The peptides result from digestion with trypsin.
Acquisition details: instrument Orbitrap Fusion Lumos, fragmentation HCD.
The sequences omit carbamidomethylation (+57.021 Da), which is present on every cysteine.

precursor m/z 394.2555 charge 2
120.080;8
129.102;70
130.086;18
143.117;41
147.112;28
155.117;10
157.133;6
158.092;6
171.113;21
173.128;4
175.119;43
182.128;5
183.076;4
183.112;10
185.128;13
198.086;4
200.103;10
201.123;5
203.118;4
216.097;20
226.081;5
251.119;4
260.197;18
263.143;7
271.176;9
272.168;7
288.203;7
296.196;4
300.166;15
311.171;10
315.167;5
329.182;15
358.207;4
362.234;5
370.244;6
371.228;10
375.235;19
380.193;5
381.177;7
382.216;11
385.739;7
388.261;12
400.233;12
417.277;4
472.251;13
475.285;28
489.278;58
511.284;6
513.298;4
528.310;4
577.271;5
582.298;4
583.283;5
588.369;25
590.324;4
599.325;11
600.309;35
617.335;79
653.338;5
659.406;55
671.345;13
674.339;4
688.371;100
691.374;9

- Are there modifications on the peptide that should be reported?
  No modifications to list.

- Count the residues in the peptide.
  7 amino acid residues.

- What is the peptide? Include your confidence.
    KALSQLK	99%

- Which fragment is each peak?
  y1-H2O (129.10), y1-NH3 (130.09), y1 (147.11), b2-H2O (182.13), b2-NH3 (183.11), y2 (260.20), b3-NH3 (296.20), int LSQ-H2O (311.17), int LSQ (329.18), y3-H2O (370.24), y3-NH3 (371.23), p-NH3^2 (385.74), y4 (475.29), b5-NH3 (511.28), b5 (528.31), y5 (588.37), y6 (659.41)